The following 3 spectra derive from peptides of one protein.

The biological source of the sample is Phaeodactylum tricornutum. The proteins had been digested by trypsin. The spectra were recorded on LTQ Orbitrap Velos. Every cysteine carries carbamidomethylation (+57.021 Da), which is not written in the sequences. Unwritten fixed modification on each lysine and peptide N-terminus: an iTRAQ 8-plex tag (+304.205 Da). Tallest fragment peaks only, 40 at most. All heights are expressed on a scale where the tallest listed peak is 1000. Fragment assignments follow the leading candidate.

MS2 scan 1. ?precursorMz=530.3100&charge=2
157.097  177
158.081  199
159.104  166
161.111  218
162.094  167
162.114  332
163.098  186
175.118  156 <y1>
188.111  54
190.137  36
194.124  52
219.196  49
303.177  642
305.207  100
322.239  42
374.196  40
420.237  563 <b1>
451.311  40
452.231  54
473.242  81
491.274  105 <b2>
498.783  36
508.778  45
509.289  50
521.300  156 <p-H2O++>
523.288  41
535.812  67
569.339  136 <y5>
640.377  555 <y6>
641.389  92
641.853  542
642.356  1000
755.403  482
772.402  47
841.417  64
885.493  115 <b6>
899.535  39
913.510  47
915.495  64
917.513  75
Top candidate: DAPPSIR
Match confidence: 95%

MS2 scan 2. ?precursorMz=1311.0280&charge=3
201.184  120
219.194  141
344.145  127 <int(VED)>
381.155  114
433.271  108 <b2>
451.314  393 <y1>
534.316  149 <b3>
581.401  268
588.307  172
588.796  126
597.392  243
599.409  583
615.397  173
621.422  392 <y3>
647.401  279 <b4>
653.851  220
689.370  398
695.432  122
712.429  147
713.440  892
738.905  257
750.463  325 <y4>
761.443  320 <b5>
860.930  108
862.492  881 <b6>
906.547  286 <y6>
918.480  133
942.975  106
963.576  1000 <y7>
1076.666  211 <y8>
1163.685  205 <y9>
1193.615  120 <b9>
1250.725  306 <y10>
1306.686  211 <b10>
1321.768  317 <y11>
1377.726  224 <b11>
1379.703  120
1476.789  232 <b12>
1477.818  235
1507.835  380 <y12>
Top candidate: GATINTPSM(+15.99)LAVEDYIDALQWASSIGGVEGLK
Match confidence: 99%

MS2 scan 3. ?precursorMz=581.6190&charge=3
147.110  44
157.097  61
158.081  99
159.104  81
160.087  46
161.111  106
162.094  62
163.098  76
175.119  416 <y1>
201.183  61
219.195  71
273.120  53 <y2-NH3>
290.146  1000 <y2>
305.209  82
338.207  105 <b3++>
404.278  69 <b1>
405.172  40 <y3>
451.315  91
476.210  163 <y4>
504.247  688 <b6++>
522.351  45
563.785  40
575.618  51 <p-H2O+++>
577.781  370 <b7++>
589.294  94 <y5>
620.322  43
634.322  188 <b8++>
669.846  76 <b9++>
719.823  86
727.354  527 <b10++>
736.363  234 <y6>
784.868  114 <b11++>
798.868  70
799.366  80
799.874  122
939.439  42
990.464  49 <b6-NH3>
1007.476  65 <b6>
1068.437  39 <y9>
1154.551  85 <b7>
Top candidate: VRDGCDFIADDR
Match confidence: 99%

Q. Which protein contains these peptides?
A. phosphoserine transaminase (PTTT1_LOCUS269, A0A8J9WZU8).

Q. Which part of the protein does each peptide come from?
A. VRDGCDFIADDR (146-157), GATINTPSMLAVEDYIDALQWASSIGGVEGLK (239-270), DAPPSIR (337-343).

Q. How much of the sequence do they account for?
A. 51 of 372 residues (14%).